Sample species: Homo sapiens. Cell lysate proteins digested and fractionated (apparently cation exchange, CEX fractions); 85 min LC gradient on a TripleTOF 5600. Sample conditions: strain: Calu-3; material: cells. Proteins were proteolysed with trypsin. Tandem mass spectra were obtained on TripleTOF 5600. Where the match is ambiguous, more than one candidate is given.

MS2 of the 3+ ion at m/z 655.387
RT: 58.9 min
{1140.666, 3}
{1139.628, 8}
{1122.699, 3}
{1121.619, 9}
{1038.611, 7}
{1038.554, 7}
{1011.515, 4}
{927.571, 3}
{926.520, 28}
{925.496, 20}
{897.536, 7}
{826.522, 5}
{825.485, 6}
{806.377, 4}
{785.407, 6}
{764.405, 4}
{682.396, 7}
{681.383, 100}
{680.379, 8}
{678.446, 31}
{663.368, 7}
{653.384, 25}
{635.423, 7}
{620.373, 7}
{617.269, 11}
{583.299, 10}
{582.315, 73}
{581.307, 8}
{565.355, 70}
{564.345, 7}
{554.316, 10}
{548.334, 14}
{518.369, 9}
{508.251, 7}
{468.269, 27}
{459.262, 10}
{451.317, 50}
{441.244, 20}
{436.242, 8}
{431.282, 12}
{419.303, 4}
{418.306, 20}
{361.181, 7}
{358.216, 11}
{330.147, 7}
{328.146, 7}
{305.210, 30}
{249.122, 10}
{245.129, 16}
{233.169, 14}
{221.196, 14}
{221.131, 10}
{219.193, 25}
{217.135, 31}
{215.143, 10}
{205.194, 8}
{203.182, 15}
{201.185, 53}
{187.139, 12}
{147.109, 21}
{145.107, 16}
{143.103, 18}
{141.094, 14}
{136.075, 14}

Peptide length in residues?
The peptide is 11 residues long.

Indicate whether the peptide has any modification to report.
Yes, an iTRAQ 8-plex tag on the N-terminus and an iTRAQ 8-plex tag on K11.

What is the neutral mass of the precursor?
1963.139 Da, found by subtracting 1.00728 from the m/z and multiplying the difference by 3.

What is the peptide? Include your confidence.
- [+304.2054]-YNVPFLTFINK[+304.2054] | 0.99

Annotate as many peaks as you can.
immonium Y (136.075); PF internal (245.129); TF internal (249.122); cleaved tag (305.210); y1 (451.317); b1 (468.269); y2-NH3 (548.334); a2 (554.316); y2 (565.355); b2 (582.315); a3 (653.384); b3-H2O (663.368); y3 (678.446); b3 (681.383); b5 (925.496); b6 (1038.611); b7-H2O (1121.619); b7 (1139.628)

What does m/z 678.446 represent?
m/z: 678.446 | Ion: y3 | Description: the last 3 residues (INK), charge 1+

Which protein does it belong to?
Elongation factor G, mitochondrial (GFM1, Q96RP9), residues 165 to 175.

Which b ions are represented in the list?
b1, b2, b3, b5, b6 and b7.